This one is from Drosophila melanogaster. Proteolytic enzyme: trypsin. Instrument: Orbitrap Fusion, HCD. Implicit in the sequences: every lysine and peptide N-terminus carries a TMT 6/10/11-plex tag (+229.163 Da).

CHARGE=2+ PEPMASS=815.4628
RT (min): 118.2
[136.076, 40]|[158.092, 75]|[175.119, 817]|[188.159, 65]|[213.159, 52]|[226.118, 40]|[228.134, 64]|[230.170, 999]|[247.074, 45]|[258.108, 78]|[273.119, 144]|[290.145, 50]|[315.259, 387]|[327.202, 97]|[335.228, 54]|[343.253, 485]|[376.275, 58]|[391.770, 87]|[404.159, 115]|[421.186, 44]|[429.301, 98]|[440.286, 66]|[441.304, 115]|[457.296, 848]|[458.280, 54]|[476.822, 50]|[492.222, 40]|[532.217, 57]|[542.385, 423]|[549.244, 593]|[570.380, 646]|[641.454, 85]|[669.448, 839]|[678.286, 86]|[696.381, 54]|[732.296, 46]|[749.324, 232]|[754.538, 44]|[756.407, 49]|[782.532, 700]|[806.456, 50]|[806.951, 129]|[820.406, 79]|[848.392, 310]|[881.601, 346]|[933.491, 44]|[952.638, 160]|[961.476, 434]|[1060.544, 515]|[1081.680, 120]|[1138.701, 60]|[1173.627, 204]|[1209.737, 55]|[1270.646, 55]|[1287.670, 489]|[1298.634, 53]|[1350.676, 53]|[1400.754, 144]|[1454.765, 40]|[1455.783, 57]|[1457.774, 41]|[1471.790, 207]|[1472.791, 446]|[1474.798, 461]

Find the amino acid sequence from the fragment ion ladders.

Converting the precursor at m/z 815.4628 (2+) to neutral mass gives 1628.911 Da.

y fragments, read from the C-terminus, starting with one water and one proton (19.018):
y1 175.119: +156.101 = R
y2 290.145: +115.026 = D
y3 421.186: +131.041 = M
y4 492.222: +71.036 = A
y5 549.244: +57.022 = G
y6 678.286: +129.042 = E
y7 749.324: +71.038 = A
y8 848.392: +99.068 = V
y9 961.476: +113.084 = L/I
y10 1060.544: +99.068 = V
y11 1173.627: +113.083 = L/I
y12 1287.670: +114.043 = N
End of the y ladder to MH+: 342.25 = L/I with the terminal +229.16

b ladder, read from the N-terminal end, beginning with a proton (1.007):
b1 343.253: +342.246 = L/I with the terminal +229.16
b2 457.296: +114.043 = N
b3 570.380: +113.084 = L/I
b4 669.448: +99.068 = V
b5 782.532: +113.084 = L/I
b6 881.601: +99.069 = V
b7 952.638: +71.037 = A
b8 1081.680: +129.042 = E
b9 1138.701: +57.021 = G
b10 1209.737: +71.036 = A
Interval from the last b ion to the full peptide (MH+ less H2O): 402.17 = a gap of unknown composition

The matched sequence, LNIVIVAEGAMDR, has a theoretical mass of 1628.912 Da. The masses do not tell L from I, so that choice is not read from the ladders.

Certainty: 0.99
Ions assigned:
m/z 158.092: y1-NH3
m/z 175.119: y1
m/z 213.159: internal IV
m/z 228.134: internal NI
m/z 230.170: intact tag
m/z 247.074: internal MD
m/z 258.108: internal AEG
m/z 273.119: y2-NH3
m/z 290.145: y2
m/z 315.259: a1
m/z 327.202: internal NIV
m/z 343.253: b1
m/z 404.159: y3-NH3
m/z 421.186: y3
m/z 429.301: a2
m/z 440.286: internal NIVI
m/z 457.296: b2
m/z 492.222: y4
m/z 532.217: y5-NH3
m/z 542.385: a3
m/z 549.244: y5
m/z 570.380: b3
m/z 641.454: a4
m/z 669.448: b4
m/z 678.286: y6
m/z 732.296: y7-NH3
m/z 749.324: y7
m/z 754.538: a5
m/z 782.532: b5
m/z 806.456: p-H2O^2
m/z 806.951: p-NH3^2
m/z 848.392: y8
m/z 881.601: b6
m/z 952.638: b7
m/z 961.476: y9
m/z 1060.544: y10
m/z 1081.680: b8
m/z 1138.701: b9
m/z 1173.627: y11
m/z 1209.737: b10
m/z 1270.646: y12-NH3
m/z 1287.670: y12